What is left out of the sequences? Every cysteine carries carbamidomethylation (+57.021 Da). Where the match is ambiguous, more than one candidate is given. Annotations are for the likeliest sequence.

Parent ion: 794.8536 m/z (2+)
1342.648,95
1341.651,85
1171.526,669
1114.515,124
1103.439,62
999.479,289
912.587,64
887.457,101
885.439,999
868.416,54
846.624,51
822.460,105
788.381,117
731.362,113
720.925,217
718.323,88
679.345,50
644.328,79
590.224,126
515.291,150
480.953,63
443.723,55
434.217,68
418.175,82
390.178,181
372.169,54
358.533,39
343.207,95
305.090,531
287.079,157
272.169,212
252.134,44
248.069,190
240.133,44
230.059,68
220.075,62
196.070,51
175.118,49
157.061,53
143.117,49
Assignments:
175.118	y1 +R
272.169	y2 +P
343.207	y3 +A
515.291	y5 +TA
644.328	y6 +E
731.362	y7 +S
788.381	y8 +G
885.439	y9 +P
999.479	y10 +N
1114.515	y11 +D
1171.526	y12 +G
1341.651	y14 +GI
248.069	b2 +CS
305.090	b3 +G
418.175	b4 +I
590.224	b6 +GD
868.416	y9-NH3
434.217	y9-H2O²⁺
230.059	b2-H2O
287.079	b3-H2O
220.075	a2
390.178	a4
240.133	internal AAP
1342.648	y14+i
Top hit: CSGIGDNPGSETAAPR - 99%
Formula: C62H101N21O26S | Calculated monoisotopic mass: 1587.6947 Da | Precursor error: -1.3 ppm | Share of listed intensity explained: 80% | Backbone bonds with an ion: 13 of 15 | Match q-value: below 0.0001 | Source protein: Lipopolysaccharide-responsive and beige-like anchor protein (LRBA, P50851) | Residues: 2675-2690 | Order not shown by the fragments: C1-S2, T12-A13

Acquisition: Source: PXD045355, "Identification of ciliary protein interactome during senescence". This one is from Homo sapiens. Sample details: strain: RPTEC/TERT1; material: renal proximal tubular epithelial cells; genotype: APEX2 only; extract: streptavidin enrichment of biotinylated proteins. Digested with trypsin. Acquisition instrument: Q Exactive.